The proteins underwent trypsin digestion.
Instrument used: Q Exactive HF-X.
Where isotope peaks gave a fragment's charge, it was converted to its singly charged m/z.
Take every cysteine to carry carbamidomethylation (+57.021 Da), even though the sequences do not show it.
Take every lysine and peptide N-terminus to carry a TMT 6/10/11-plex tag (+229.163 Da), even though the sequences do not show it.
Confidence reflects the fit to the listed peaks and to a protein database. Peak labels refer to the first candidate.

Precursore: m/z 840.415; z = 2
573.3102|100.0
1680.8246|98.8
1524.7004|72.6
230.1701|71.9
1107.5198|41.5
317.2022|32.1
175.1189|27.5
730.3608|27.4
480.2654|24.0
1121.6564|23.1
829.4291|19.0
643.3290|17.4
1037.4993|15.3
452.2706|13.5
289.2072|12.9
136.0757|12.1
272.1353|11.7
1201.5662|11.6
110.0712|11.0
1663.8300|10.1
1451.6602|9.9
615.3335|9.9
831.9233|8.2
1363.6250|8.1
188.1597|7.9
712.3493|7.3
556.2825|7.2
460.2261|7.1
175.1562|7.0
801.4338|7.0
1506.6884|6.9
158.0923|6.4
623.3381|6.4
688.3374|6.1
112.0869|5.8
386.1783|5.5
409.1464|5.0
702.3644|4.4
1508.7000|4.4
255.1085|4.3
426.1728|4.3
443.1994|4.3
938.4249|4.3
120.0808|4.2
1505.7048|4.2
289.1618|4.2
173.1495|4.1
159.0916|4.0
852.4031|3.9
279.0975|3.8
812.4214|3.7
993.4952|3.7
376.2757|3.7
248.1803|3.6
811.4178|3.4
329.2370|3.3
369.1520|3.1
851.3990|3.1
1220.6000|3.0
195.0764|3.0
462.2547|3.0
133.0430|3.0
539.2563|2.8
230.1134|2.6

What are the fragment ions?
112.09 = imm(R-NH3), 136.08 = imm(Y), 158.09 = y1-NH3, 175.12 = y1, 230.17 = tag ion, 272.14 = y2-NH3, 279.10 = int. YD, 289.16 = y2, 289.21 = a1, 317.20 = b1, 386.18 = y3-NH3, 443.20 = y4-NH3, 452.27 = a2, 460.23 = y4, 462.25 = b2-H2O, 480.27 = b2, 556.28 = y5-NH3, 573.31 = y5, 615.33 = a3, 643.33 = b3, 688.34 = y6, 702.36 = a4, 712.35 = b4-H2O, 730.36 = b4, 801.43 = a5, 811.42 = b5-H2O, 829.43 = b5, 851.40 = y7, 1037.50 = y9, 1107.52 = b7, 1220.60 = b8, 1363.63 = y11, 1505.70 = b11

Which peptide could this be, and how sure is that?
SYYSVYDLGNNR, 99%

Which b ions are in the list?
b1, b2, b3, b4, b5, b7, b8 and b11.